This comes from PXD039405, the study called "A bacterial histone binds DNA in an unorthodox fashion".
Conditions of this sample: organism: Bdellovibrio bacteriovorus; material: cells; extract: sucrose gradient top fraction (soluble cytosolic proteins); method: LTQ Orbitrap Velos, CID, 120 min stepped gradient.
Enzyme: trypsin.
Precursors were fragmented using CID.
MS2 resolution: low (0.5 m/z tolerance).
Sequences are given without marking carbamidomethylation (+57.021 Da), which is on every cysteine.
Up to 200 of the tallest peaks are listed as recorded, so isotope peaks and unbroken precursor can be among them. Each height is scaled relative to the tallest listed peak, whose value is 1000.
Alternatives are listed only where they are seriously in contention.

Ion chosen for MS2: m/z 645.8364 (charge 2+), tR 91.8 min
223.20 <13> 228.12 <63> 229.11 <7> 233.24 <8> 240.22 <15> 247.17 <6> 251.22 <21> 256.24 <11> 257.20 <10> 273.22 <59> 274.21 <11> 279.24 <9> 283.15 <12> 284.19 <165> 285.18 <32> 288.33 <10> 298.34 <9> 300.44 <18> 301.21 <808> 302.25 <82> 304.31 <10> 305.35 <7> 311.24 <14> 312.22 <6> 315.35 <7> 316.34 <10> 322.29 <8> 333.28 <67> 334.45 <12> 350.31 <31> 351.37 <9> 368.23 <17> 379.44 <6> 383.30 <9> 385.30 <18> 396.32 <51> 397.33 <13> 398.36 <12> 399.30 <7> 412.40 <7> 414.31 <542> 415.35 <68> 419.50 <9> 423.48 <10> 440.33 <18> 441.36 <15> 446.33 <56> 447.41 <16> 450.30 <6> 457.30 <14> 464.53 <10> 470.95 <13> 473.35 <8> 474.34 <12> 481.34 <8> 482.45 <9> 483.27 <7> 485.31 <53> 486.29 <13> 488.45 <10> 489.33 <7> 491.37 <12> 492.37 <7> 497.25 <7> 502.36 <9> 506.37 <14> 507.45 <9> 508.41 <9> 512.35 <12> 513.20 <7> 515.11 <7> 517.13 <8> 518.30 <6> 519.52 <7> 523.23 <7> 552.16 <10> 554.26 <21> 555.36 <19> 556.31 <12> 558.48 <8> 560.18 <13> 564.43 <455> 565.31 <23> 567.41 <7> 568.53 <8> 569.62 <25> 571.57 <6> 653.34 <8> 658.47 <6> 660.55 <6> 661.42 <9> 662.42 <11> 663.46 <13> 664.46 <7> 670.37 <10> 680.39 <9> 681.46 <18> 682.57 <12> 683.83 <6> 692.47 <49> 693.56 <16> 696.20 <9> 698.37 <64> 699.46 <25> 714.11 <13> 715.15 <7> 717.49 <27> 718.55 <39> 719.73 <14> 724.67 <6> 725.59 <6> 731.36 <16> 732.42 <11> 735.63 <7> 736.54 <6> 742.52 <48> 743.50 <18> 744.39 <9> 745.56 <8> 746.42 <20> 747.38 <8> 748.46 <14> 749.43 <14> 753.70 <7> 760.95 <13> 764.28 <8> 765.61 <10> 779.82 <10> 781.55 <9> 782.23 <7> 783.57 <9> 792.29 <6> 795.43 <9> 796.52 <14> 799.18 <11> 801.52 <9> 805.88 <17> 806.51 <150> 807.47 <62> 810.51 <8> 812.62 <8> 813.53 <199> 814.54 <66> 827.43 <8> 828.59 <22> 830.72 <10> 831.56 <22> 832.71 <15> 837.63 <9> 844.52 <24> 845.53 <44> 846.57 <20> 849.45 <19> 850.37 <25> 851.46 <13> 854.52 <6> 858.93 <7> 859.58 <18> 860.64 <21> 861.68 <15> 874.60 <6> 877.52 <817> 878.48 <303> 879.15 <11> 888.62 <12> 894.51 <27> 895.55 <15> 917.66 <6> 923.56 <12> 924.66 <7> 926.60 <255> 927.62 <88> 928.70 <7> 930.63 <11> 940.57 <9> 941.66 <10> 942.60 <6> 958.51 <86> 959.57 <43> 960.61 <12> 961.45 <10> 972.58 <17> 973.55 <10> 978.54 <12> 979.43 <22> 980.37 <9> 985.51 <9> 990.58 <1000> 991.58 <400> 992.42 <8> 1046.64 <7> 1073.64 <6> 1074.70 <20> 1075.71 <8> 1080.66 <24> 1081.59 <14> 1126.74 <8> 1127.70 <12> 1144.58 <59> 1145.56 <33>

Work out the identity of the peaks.
y2 +WK 333.28
y3 +L 446.33
y5 +VM(+15.99) 692.47
y6 +N 806.51
y7 +A 877.52
y8 +I 990.58
y9^2+ +H 564.43
b2 +YH 301.21
b3 +I 414.31
b4 +A 485.31
b6 +NV 698.37
b7 +M(+15.99) 845.53
b8 +L 958.51
b9 +W 1144.58
b2-17 284.19
b3-18 396.32
a2 273.22
b3-18 M+1 397.33
b3 M+1 415.35
y3 M+1 447.41
b4 M+1 486.29
y5 M+1 693.56
b6 M+1 699.46
y6 M+1 807.47
b7 M+1 846.57
y7 M+1 878.48
b8 M+1 959.57
y8 M+1 991.58
b9 M+1 1145.56

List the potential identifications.
YHIANVM(+15.99)LWK
Chance of being right: 85%
Next best: YHIANVM(+15.99)IWK 10%

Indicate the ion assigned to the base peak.
That's y8 at m/z 990.58, in other words the last 8 residues (IANVMLWK), charge 1+.

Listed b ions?
b2, b3, b4, b6, b7, b8 and b9.

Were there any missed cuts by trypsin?
No site was missed.

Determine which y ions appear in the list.
y2, y3, y5, y6, y7, y8 and y9.